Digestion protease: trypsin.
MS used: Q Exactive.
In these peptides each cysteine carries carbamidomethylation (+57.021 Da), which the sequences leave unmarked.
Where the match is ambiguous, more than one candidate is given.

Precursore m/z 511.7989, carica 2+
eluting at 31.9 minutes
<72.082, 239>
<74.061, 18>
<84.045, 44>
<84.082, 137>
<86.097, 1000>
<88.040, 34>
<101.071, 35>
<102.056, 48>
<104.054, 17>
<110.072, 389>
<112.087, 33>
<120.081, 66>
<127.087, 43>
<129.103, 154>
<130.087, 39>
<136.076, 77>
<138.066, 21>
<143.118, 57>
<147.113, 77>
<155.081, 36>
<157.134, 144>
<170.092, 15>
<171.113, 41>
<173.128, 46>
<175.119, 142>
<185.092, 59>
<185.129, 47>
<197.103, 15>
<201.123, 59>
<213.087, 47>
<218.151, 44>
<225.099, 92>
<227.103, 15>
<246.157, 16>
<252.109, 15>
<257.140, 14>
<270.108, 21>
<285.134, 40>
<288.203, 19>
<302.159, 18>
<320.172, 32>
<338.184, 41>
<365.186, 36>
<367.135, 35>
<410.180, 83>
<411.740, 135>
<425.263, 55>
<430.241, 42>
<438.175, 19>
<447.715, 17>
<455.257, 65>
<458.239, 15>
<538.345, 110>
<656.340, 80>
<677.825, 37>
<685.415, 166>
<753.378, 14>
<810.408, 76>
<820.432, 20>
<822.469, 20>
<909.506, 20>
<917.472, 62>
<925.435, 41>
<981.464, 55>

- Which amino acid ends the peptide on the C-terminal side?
  It is arginine (R).

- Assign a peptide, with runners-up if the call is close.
  ISHFLHLR - 0.99

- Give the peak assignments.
  m/z 86.10: Imm-L/I
m/z 110.07: Imm-H
m/z 112.09: Imm-R-NH3
m/z 120.08: Imm-F
m/z 173.13: a2
m/z 175.12: y1
m/z 197.10: int(SH-CO)
m/z 201.12: b2
m/z 225.10: int(SH)
m/z 257.14: int(HF-CO)
m/z 285.13: int(HF)
m/z 288.20: y2
m/z 320.17: b3-H2O
m/z 338.18: b3
m/z 411.74: y6 2+
m/z 425.26: y3
m/z 455.26: y7 2+
m/z 538.35: y4
m/z 685.42: y5
m/z 822.47: y6
m/z 909.51: y7

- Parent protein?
  Phosphonate metabolism protein PhnM (Pden_4421, A1BAE1), residues 135 to 142.